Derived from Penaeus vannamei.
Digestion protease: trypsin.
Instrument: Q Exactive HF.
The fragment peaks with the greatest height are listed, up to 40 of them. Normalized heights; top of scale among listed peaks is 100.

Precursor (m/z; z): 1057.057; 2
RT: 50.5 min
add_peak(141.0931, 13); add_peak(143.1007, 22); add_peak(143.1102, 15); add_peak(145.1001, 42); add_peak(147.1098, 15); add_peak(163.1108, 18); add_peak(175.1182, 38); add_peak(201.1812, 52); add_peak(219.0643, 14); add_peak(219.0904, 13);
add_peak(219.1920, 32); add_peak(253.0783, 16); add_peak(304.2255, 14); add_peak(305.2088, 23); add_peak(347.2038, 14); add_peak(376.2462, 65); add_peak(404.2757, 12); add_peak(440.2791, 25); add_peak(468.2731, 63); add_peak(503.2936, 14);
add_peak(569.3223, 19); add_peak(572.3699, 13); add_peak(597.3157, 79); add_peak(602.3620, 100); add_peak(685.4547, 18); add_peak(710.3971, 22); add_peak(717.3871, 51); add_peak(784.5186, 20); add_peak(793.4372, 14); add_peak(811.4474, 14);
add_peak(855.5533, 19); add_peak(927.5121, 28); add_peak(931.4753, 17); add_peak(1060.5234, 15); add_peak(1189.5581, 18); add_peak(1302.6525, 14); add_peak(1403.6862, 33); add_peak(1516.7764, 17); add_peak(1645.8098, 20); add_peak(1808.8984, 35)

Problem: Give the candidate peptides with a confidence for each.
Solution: [iTRAQ8plex]-YEITLEEVDDVGVATR
Conf.: confident

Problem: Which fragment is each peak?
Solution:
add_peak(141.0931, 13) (?); add_peak(143.1007, 22) (?); add_peak(143.1102, 15) (?); add_peak(145.1001, 42) (?); add_peak(147.1098, 15) (?); add_peak(163.1108, 18) (?); add_peak(175.1182, 38) (y1); add_peak(201.1812, 52) (?); add_peak(219.0643, 14) (?); add_peak(219.0904, 13) (?);
add_peak(219.1920, 32) (?); add_peak(253.0783, 16) (?); add_peak(304.2255, 14) (?); add_peak(305.2088, 23) (intact tag); add_peak(347.2038, 14) (y3); add_peak(376.2462, 65) (?); add_peak(404.2757, 12) (?); add_peak(440.2791, 25) (a1); add_peak(468.2731, 63) (b1); add_peak(503.2936, 14) (y5);
add_peak(569.3223, 19) (a2); add_peak(572.3699, 13) (?); add_peak(597.3157, 79) (b2); add_peak(602.3620, 100) (y6); add_peak(685.4547, 18) (?); add_peak(710.3971, 22) (b3); add_peak(717.3871, 51) (y7); add_peak(784.5186, 20) (?); add_peak(793.4372, 14) (b4-18); add_peak(811.4474, 14) (b4);
add_peak(855.5533, 19) (?); add_peak(927.5121, 28) (?); add_peak(931.4753, 17) (y9); add_peak(1060.5234, 15) (y10); add_peak(1189.5581, 18) (y11); add_peak(1302.6525, 14) (y12); add_peak(1403.6862, 33) (y13); add_peak(1516.7764, 17) (y14); add_peak(1645.8098, 20) (y15); add_peak(1808.8984, 35) (?)

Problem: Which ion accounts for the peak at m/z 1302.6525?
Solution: mz=1302.6525; ion=y12; description=the last 12 residues (LEEVDDVGVATR), charge 1+

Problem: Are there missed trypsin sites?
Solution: None were missed.

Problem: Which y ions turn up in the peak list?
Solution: y1, y3, y5, y6, y7, y9, y10, y11, y12, y13, y14 and y15.